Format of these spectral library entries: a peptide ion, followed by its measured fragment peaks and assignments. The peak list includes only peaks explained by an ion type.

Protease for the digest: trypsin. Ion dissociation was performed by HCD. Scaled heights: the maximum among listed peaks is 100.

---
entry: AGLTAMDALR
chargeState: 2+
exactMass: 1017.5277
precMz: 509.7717
productMz: [175.119,197.128,215.139,242.150,325.187,343.198,359.240,465.249,474.267,500.766,605.307,676.344,777.392,929.492]
intensity: [10.5,23.2,10.9,13.6,9.9,8.4,21.3,19.6,22.3,8.3,56.9,80.0,100.0,10.5]
ion: ["y1","int. LT-H2O","int. LT","b3","b4-H2O","b4","y3","y9-H2O^2+","y4","prec-H2O^2+","y5","y6","y7","y9-H2O"]
Certainty: 99%

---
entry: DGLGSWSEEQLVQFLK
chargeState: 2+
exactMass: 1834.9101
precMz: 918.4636
productMz: [147.113,159.092,228.134,258.145,260.197,286.140,343.161,407.265,412.183,430.193,517.312,518.297,535.324,598.262,634.392,747.476,875.532,1004.576,1133.619,1202.637,1203.636,1220.649,1406.727,1493.759,1550.780]
intensity: [16.3,23.1,9.9,9.6,17.1,16.9,10.2,28.5,15.1,9.8,9.9,19.1,53.7,15.7,24.5,28.1,15.8,28.6,33.6,8.6,11.4,100.0,49.7,17.6,20.0]
ion: ["y1","immonium W","int. VQ","a3","y2","b3","b4","y3","b5-H2O","b5","y4-H2O","y4-NH3","y4","b6-H2O","y5","y6","y7","y8","y9","y10-H2O","y10-H2O isotope","y10","y11","y12","y13"]
Certainty: 99%

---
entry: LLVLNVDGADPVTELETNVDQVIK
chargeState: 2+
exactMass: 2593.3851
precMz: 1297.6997
productMz: [227.175,326.243,327.202,440.286,553.369,602.350,635.411,916.510,1158.635,1287.673,1388.722,1584.843,1699.867,1827.923,1942.956]
intensity: [43.1,43.6,17.7,15.0,21.7,23.5,19.9,28.7,20.6,20.5,29.1,100.0,22.6,21.0,37.6]
ion: ["b2","b3","int. VLN","int. LVLN","b5","y5","b6-NH3","y8","y10","y11","y12","y14","y15","y17","y18"]
Certainty: 99%

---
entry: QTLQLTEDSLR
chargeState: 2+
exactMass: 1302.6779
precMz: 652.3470
productMz: [175.119,187.144,197.128,202.118,212.103,215.139,230.113,242.150,325.187,326.171,343.197,375.235,453.245,454.229,472.246,490.262,619.304,643.340,720.352,833.435,943.483,944.467,961.493,1074.577,1175.624]
intensity: [13.0,6.8,9.4,8.3,19.8,42.6,16.4,17.9,14.1,10.3,18.8,23.1,10.8,15.7,8.9,15.8,27.1,100.0,97.2,91.8,8.0,24.1,55.5,59.1,10.9]
ion: ["y1","int. TL-CO","int. TL-H2O","a2","b2-H2O","int. TL","b2","int. LQ","b3-H2O","b3-NH3","b3","y3","b4-H2O","b4-NH3","y4-H2O","y4","y5","prec-H2O^2+","y6","y7","y8-H2O","y8-NH3","y8","y9","y10"]
Certainty: 99%